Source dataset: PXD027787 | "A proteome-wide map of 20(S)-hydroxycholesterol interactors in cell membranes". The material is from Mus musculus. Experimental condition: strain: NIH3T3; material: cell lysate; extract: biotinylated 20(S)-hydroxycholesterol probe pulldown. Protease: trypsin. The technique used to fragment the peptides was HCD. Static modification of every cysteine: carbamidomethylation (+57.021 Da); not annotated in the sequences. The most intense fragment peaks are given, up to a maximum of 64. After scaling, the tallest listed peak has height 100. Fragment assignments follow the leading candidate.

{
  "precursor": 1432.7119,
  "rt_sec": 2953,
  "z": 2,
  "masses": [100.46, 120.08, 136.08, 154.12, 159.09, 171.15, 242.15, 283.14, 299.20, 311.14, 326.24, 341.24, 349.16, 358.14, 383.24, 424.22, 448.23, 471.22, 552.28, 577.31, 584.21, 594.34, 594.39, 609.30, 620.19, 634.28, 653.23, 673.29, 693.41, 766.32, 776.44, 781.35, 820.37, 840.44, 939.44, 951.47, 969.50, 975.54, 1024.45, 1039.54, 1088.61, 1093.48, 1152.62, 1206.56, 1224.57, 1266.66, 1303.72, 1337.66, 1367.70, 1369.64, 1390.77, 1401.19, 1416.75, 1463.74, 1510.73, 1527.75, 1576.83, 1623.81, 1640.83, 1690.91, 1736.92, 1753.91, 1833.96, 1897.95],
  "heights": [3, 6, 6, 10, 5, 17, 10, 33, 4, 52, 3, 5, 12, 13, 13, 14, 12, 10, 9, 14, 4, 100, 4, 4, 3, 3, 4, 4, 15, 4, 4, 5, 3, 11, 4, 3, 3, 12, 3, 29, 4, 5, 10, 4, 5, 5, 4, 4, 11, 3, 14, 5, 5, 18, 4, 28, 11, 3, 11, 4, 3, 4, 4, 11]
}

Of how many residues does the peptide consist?
Length: 25 residues.

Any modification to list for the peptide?
Yes, namely oxidation on M19.

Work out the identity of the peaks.
y3: 383.24
y5: 594.34
y6: 693.41
y7: 840.44
y9: 1039.54
y10: 1152.62
y11: 1266.66
y12: 1367.70
y13: 1527.75
y14: 1640.83
y15: 1753.91
y17: 1897.95
b2: 311.14
b3: 424.22
b4: 552.28
b5: 609.30
b7: 781.35
b9: 1024.45
b11: 1224.57
b12: 1337.66
y5-NH3: 577.31
y7-CH4SO: 776.44
y8-NH3: 951.47
y9-CH4SO: 975.54
y12-CH4SO: 1303.72
y13-CH4SO: 1463.74
y13-NH3: 1510.73
y14-CH4SO: 1576.83
y14-NH3: 1623.81
y17-CH4SO: 1833.96
b10-H2O: 1093.48
b11-H2O: 1206.56
a2: 283.14
internal IQ: 242.15
internal PNH: 349.16
internal QGGD: 358.14
internal VPNH: 448.23
imm. F: 120.08
imm. Y: 136.08
imm. W: 159.09

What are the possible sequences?
FYIQGGDWGSLICTNIAQM(+15.99)VPNHVK
Probability: 90%
Other candidates: none

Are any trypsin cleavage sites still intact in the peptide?
The peptide contains none.

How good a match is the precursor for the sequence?
The mass error is +10.7 ppm, as the calculated m/z is 1432.6966.